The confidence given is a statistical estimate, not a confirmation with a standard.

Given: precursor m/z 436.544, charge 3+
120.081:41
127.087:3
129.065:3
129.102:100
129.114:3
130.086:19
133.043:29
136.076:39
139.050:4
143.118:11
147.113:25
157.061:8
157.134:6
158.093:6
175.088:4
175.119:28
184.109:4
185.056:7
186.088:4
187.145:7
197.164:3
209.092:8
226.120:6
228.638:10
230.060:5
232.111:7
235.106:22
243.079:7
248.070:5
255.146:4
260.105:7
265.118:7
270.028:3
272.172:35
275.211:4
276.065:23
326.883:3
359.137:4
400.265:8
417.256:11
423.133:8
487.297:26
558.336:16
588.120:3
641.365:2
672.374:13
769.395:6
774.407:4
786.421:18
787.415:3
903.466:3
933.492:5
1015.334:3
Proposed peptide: VC(cam)DFNNASKPR
ID confidence: 99%
Molecular formula: C54H86N18O18S
Theoretical neutral mass: 1306.6088 Da
Share of listed intensity explained: 40%
Cleavages seen: 9 of 10
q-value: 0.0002
Taxon: Gallus gallus
Precursor neutral mass: 1306.610 Da
Stretches of unproven order: V1-C2
Fragment assignments:
120.081:41 <immonium F>
127.087:3 <none>
129.065:3 <none>
129.102:100 <none>
129.114:3 <immonium R>
130.086:19 <none>
133.043:29 <immonium C(cam)>
136.076:39 <none>
139.050:4 <none>
143.118:11 <none>
147.113:25 <none>
157.061:8 <none>
157.134:6 <none>
158.093:6 <y1-NH3>
175.088:4 <none>
175.119:28 <y1>
184.109:4 <none>
185.056:7 <none>
186.088:4 <none>
187.145:7 <none>
197.164:3 <none>
209.092:8 <none>
226.120:6 <none>
228.638:10 <none>
230.060:5 <none>
232.111:7 <a2>
235.106:22 <none>
243.079:7 <none>
248.070:5 <none>
255.146:4 <y2-NH3>
260.105:7 <b2>
265.118:7 <none>
270.028:3 <none>
272.172:35 <y2>
275.211:4 <none>
276.065:23 <none>
326.883:3 <none>
359.137:4 <none>
400.265:8 <y3>
417.256:11 <none>
423.133:8 <internal-C(cam)DF>
487.297:26 <y4>
558.336:16 <y5>
588.120:3 <none>
641.365:2 <none>
672.374:13 <y6>
769.395:6 <y7-NH3>
774.407:4 <none>
786.421:18 <y7>
787.415:3 <none>
903.466:3 <none>
933.492:5 <y8>
1015.334:3 <none>

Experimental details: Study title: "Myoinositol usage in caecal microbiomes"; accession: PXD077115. This sample is of Gallus gallus origin. Sample details: material: enrichment culture cell pellet from caecal digesta; treatment: 13C-labelled myo-inositol, 1 mM; dose: 1 mM; time: 8 hour incubation; medium: anaerobic minimal medium, 39 °C. Peptides were generated by digestion with trypsin. The mass spectrometer used was Q Exactive HF, with HCD as the fragmentation method.